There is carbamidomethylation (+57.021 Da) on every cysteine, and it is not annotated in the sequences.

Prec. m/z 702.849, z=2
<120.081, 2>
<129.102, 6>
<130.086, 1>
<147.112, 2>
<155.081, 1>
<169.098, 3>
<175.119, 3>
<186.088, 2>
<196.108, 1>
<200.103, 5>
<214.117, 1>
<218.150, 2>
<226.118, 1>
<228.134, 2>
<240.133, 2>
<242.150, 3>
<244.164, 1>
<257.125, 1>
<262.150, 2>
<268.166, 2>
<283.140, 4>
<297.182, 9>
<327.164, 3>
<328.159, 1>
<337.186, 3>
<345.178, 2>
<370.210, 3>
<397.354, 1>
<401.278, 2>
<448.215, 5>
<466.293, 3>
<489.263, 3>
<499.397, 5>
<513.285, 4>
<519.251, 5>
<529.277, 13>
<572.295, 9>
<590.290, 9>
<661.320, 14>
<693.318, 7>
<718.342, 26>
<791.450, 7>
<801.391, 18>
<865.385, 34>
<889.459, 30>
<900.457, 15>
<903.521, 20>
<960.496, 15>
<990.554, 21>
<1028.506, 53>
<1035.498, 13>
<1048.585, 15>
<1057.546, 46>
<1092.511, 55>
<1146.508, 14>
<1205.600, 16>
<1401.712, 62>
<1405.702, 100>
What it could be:
1. GAALGAVM[Oxidation]GAAAGESR [firm, 99%]
Calculated monoisotopic mass: 1403.6827 Da
Backbone bonds with an ion: 11 of 15
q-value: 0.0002
Protein: ADP-ribosylglycohydrolase (CHLRE_01g016150v5, A0A2K3E5T3)
Protein positions: 311-326
Species: Chlamydomonas reinhardtii
Precursor neutral mass: 1403.683 Da
Explained peaks:
<120.081, 2> unknown
<129.102, 6> unknown
<130.086, 1> unknown
<147.112, 2> unknown
<155.081, 1> unknown
<169.098, 3> unknown
<175.119, 3> y1+
<186.088, 2> unknown
<196.108, 1> unknown
<200.103, 5> b3+
<214.117, 1> AAA internal
<218.150, 2> unknown
<226.118, 1> unknown
<228.134, 2> GAV internal
<240.133, 2> unknown
<242.150, 3> ALG internal
<244.164, 1> unknown
<257.125, 1> unknown
<262.150, 2> y2+
<268.166, 2> unknown
<283.140, 4> unknown
<297.182, 9> unknown
<327.164, 3> unknown
<328.159, 1> unknown
<337.186, 3> unknown
<345.178, 2> unknown
<370.210, 3> b5+
<397.354, 1> unknown
<401.278, 2> unknown
<448.215, 5> y4+
<466.293, 3> unknown
<489.263, 3> unknown
<499.397, 5> unknown
<513.285, 4> unknown
<519.251, 5> y5+
<529.277, 13> unknown
<572.295, 9> unknown
<590.290, 9> y6+
<661.320, 14> y7+
<693.318, 7> unknown
<718.342, 26> y8+
<791.450, 7> unknown
<801.391, 18> y9-CH4SO+
<865.385, 34> y9+
<889.459, 30> unknown
<900.457, 15> y10-CH4SO+
<903.521, 20> unknown
<960.496, 15> unknown
<990.554, 21> unknown
<1028.506, 53> y12-CH4SO+
<1035.498, 13> y11+
<1048.585, 15> unknown
<1057.546, 46> unknown
<1092.511, 55> y12+
<1146.508, 14> unknown
<1205.600, 16> y13+
<1401.712, 62> unknown
<1405.702, 100> unknown

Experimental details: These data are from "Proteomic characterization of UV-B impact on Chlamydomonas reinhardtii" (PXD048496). The sample derives from Chlamydomonas reinhardtii. Peptides were generated by digestion with trypsin. What were the spectra measured on? Q Exactive HF.